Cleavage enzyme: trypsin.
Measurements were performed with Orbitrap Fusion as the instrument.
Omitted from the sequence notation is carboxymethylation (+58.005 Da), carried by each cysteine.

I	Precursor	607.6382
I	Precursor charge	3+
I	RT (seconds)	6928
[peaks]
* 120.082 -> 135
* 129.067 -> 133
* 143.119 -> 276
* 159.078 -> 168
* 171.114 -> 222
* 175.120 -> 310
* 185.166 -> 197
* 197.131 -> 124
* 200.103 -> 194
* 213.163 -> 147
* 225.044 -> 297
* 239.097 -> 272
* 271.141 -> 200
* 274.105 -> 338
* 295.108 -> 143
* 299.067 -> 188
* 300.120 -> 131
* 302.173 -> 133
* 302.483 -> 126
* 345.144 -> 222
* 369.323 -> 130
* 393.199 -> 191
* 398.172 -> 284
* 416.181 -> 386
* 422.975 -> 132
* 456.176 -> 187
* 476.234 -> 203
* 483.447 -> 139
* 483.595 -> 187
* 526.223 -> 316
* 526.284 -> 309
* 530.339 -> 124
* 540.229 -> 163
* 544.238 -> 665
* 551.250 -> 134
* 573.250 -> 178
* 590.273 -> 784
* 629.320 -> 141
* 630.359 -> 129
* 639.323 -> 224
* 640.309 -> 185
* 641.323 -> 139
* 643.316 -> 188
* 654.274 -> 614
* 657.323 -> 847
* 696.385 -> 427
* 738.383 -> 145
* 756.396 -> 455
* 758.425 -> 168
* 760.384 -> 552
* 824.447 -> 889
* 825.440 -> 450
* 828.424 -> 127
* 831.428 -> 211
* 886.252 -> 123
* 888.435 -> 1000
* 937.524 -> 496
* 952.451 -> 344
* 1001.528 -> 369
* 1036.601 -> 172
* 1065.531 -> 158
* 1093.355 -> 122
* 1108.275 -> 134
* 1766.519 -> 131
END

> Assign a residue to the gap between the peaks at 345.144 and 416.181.
The observed gap, 71.037, agrees with the residue mass of alanine (A), 71.037.

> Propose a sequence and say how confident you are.
TGDAAQIVIGAGINM[Oxidation]AM[Oxidation]R
Confidence: high, 99%

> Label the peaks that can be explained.
m/z 657.32: b7
m/z 590.27: y5-CH4SO
m/z 544.24: b6
m/z 654.27: y5
m/z 760.38: y7-CH4SO
m/z 756.40: b8
m/z 416.18: b5
m/z 1001.53: y10-CH4SO
m/z 952.45: y9
m/z 274.11: b3
m/z 526.22: b6-H2O
m/z 175.12: y1
m/z 398.17: b5-H2O
m/z 639.32: b7-H2O
m/z 345.14: b4
m/z 476.23: y4-CH4SO
m/z 271.14: internal AAQ
m/z 393.20: y3
m/z 640.31: b7-NH3
m/z 159.08: b2
m/z 540.23: y4
m/z 1065.53: y10
m/z 738.38: b8-H2O

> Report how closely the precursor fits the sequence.
+0.4 ppm, based on a calculated m/z of 607.6380.

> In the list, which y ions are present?
y1, y3, y4, y5, y9 and y10.